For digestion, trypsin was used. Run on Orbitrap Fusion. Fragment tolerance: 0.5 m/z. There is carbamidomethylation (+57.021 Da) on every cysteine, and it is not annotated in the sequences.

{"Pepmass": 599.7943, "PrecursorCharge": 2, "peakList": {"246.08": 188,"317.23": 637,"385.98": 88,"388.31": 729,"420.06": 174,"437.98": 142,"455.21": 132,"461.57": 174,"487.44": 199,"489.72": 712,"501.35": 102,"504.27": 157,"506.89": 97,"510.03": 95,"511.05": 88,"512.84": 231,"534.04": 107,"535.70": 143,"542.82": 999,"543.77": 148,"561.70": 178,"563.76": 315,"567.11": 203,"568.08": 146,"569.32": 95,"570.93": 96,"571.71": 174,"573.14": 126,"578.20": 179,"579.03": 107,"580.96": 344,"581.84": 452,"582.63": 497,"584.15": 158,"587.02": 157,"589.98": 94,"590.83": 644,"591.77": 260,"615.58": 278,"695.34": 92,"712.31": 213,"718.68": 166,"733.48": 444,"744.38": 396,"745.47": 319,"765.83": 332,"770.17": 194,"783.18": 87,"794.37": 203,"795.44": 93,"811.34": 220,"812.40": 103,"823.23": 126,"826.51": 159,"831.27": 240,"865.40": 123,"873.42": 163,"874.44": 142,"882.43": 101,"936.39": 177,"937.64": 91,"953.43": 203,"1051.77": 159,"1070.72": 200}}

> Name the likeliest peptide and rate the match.
GGPNEEQVAAAR, secure, 99%

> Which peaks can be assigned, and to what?
246.08: y2; 317.23: y3; 388.31: y4; 455.21: b5; 487.44: y5; 542.82: y10^2; 590.83: precursor-18^2; 695.34: b7-17; 712.31: b7; 744.38: y7; 794.37: b8-17; 795.44: b8-17 iso1; 811.34: b8; 812.40: b8 iso1; 865.40: b9-17; 873.42: y8; 882.43: b9; 936.39: b10-17; 953.43: b10

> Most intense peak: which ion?
Ion: y10^2. m/z: 542.82. Corresponds to the last 10 residues (PNEEQVAAAR), charge 2+.